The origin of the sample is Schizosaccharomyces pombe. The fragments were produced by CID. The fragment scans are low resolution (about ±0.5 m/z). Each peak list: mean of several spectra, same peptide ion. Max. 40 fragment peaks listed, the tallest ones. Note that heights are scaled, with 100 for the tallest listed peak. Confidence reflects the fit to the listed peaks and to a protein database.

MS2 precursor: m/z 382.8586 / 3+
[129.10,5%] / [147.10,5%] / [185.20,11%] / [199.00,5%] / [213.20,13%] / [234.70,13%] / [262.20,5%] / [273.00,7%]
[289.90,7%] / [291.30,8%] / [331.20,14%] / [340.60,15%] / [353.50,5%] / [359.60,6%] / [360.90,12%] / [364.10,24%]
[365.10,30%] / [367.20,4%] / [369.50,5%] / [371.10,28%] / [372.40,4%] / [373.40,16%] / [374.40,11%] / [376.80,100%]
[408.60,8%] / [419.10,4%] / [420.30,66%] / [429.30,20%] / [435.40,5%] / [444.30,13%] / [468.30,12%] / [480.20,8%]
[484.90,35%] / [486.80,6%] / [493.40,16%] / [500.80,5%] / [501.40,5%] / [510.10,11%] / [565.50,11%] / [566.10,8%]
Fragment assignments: y1 147.10 | y3 331.20 | y4 468.30 | y4 2+ 234.70 | y5 2+ 291.30 | y6 2+ 365.10 | y7 2+ 429.30 | b2 289.90 | b3 419.10 | b4 566.10 | b5 2+ 340.60 | b6 2+ 408.60 | b7 2+ 444.30 | b8 2+ 500.80 | y1-H2O 129.10 | y7-H2O 2+ 420.30 | y8-H2O 2+ 484.90 | p-H2O 3+ 376.80
First choice: C[+57.0215]EEFIHAIK, firm
Mods: carbamidomethylation on C1
Elemental formula: C51H79N13O15S
Monoisotopic mass: 1145.5539 Da
Explained intensity: 63%
Bond coverage: 7 of 8
Protein match: Eukaryotic translation initiation factor 3 subunit C (nip1, O14164)
Organism: Schizosaccharomyces pombe